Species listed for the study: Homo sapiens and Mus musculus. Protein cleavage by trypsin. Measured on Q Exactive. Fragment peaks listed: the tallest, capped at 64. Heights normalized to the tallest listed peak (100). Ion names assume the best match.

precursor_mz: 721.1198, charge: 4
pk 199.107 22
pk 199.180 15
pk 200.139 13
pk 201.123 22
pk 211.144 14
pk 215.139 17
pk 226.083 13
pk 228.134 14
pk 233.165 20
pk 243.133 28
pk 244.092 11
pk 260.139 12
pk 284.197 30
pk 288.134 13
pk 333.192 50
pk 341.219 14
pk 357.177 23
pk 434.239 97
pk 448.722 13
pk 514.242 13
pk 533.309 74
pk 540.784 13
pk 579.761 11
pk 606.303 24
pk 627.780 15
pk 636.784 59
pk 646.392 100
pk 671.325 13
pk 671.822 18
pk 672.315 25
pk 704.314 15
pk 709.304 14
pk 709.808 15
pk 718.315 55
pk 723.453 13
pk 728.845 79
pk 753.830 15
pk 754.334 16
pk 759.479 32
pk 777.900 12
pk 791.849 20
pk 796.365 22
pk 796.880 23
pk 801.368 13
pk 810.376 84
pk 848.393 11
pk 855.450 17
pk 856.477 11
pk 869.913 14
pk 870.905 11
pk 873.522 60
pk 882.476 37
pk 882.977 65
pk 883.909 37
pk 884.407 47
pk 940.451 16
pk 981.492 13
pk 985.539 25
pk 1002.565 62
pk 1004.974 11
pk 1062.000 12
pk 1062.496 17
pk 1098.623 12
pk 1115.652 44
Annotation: 333.192: y(2) +WK; 434.239: y(3) +T; 533.309: y(4) +V; 646.392: y(5) +L; 759.479: y(6) +L; 873.522: y(7) +N; 1002.565: y(8) +E; 1115.652: y(9) +L; 855.450: b(8); 540.784: b(10)²⁺ +PQ; 606.303: b(11)²⁺ +M; 671.822: b(12)²⁺ +M; 728.845: b(13)²⁺ +N; 810.376: b(14)²⁺ +Y; 883.909: b(15)²⁺ +F; 940.451: b(16)²⁺ +L; 1004.974: b(17)²⁺ +E; 1062.000: b(18)²⁺ +N; 985.539: y(8)-NH3; 1098.623: y(9)-NH3; 801.368: b(14)-H2O²⁺; 199.107: int PT; 200.139: int NL-CO; 201.123: int VT; 215.139: int LE-CO; 226.083: int EN-H2O; 228.134: int NL; 243.133: int LE; 244.092: int EN; 260.139: int TW-CO; 288.134: int TW; 341.219: int NLL; 357.177: int LEN; 671.325: int PTPHHT; 884.407: b(15)²⁺ iso1; 1062.496: b(18)²⁺ iso1
Peptide call: IAPTPHHTPQMMNYFLENLLVTWK - 99%
Error: +1.6 ppm; Intensity explained: 66%; Cleavages seen: 14 of 23; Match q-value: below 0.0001; Protein match: 5-aminolevulinate synthase, non-specific, mitochondrial (ALAS1, P13196); Protein positions: 572-595; Neutral mass: 2880.450 Da